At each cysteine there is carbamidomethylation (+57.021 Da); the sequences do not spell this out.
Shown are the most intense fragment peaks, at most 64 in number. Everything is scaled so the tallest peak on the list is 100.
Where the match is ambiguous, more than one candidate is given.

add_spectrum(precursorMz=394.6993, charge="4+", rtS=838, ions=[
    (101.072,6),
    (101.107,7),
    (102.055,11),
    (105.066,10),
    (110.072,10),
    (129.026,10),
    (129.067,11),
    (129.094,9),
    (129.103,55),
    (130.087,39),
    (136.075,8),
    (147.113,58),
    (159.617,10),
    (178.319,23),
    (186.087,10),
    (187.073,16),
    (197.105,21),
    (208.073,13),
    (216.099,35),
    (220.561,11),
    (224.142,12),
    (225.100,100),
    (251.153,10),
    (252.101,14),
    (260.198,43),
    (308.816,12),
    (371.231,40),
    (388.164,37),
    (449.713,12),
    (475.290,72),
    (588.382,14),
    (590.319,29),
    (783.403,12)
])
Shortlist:
* SHYKVGENADSQIK (probable, 90%)
Mass error: -0.5 ppm | Matched intensity: 78% | Bond coverage: 6 of 13 | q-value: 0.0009 | Source protein: Histone H1.0 (H1-0, P07305) | Species: Homo sapiens | Measured neutral mass: 1574.768 Da | Order not shown by the fragments: S1-H2, K4-A9, S11-Q12
Identified fragments:
| m/z | ion |
|---|---|
| 101.07 | imm. Q |
| 101.11 | imm. K |
| 102.06 | imm. E |
| 110.07 | imm. H |
| 129.10 | y1-H2O |
| 130.09 | y1-NH3 |
| 136.08 | imm. Y |
| 147.11 | y1 |
| 186.09 | int(NA) |
| 187.07 | int(GE) |
| 197.11 | a2 |
| 216.10 | int(SQ) |
| 225.10 | b2 |
| 260.20 | y2 |
| 371.23 | y3-NH3 |
| 388.16 | b3 |
| 449.71 | b8-NH3²⁺ |
| 475.29 | y4 |
| 590.32 | y5 |

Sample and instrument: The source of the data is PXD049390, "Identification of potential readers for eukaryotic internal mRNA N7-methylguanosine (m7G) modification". Sampled organism(s): Homo sapiens. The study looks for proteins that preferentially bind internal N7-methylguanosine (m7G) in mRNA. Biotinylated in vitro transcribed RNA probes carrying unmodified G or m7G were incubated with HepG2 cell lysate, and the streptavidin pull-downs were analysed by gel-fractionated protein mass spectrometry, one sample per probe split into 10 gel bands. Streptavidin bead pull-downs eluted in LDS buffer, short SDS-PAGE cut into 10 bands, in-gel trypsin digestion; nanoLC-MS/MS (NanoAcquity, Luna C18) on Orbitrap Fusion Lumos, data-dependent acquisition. Sample details: strain: HepG2; material: cell lysate; extract: biotinylated RNA probe streptavidin pull-down; fraction: gel band 07. Proteins were digested with trypsin. Recorded on Orbitrap Fusion Lumos.